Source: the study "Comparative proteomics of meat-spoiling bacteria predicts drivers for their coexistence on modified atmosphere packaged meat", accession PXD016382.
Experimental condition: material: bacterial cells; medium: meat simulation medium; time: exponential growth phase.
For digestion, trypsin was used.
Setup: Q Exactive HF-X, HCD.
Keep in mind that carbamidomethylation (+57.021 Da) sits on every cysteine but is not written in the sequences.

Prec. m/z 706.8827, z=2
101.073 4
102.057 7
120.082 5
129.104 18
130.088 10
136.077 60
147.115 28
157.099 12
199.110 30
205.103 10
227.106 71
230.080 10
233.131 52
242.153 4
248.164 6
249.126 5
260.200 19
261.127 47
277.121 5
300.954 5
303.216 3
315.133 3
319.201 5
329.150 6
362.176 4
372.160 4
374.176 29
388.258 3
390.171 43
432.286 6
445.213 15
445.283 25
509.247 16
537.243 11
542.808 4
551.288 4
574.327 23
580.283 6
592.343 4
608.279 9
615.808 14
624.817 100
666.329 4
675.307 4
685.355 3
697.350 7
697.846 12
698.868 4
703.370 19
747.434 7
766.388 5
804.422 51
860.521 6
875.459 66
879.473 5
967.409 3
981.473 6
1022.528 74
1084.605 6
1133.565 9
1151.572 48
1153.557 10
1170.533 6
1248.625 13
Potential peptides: {"NDVSHLSIDIATK": "secure, 99%"}
Molecular formula: C60H101N17O22; Mass error: +14.2 ppm; Matched intensity: 20%; Cleavages seen: 8 of 12; Taxon: Carnobacterium maltaromaticum; Neutral mass: 1411.751 Da; Order taken from the database: N1-D2, S4-H5, S7-D9
Annotated peaks: [(147.115, "y1"), (248.164, "y2"), (319.201, "y3"), (432.286, "y4"), (747.434, "y7"), (860.521, "y8"), (1084.605, "y10"), (542.808, "y10(2+)"), (592.343, "y11(2+)"), (230.080, "b2"), (329.150, "b3"), (666.329, "b6"), (981.473, "b9"), (129.104, "y1-H2O"), (130.088, "y1-NH3"), (624.817, "b12-H2O(2+)")]
Looks chimeric with: YPEFATEEGQLK (2+, m/z 706.35): y2 260.200, b2 261.127, y3 388.258, b3 390.171, y4 445.283, b4 537.243, y5 574.327, b5 608.279, y6 703.370, y7 804.422, y8 875.459, y9 1022.528, y10 1151.572, y11 1248.625